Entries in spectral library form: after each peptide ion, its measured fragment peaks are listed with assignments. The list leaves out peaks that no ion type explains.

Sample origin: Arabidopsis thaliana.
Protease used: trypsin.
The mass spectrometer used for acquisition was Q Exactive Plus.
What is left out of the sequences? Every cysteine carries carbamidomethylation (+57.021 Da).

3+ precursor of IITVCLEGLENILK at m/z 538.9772
102.055 75 imm(E)
129.102 25 y1-18
130.086 26 y1-17
133.043 58 imm(C(cam))
143.117 33 internal GL-28
147.111 41 y1
171.111 10 internal GL
173.126 40 internal TV-28
187.144 5 y3^2+
199.179 97 a2
201.121 20 internal TV
215.136 10 internal IT
226.082 8 internal EN-18
227.172 42 b2
228.133 5 internal NI
243.131 20 internal LE
244.091 21 internal EN
246.125 29 internal CL-28
260.103 17 internal VC
260.194 43 y2
274.120 28 internal CL
300.153 6 internal LEG
310.209 27 b3-18
328.221 27 b3
357.170 20 internal LEN
373.274 6 y3
403.162 7 internal CLE
409.280 36 b4-18
427.291 20 b4
474.236 10 internal ITVC
487.324 25 y4
559.323 8 a5
569.304 16 b5-18
587.322 24 b5
616.361 57 y5
682.398 5 b6-18
729.441 9 y6
786.457 100 y7
897.484 20 y8-18
915.504 40 y8
Certainty: near certain

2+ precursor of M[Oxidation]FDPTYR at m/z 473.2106
120.081 16 imm(F)
136.076 36 imm(Y)
158.093 11 y1-17
175.119 66 y1
231.113 7 b2-64
267.115 28 a2
295.113 12 b2
346.140 13 b3-64
410.139 7 b3
439.225 9 y3
441.213 17 precursor-64^2+
536.283 100 y4
651.307 17 y5
798.384 7 y6
Certainty: near certain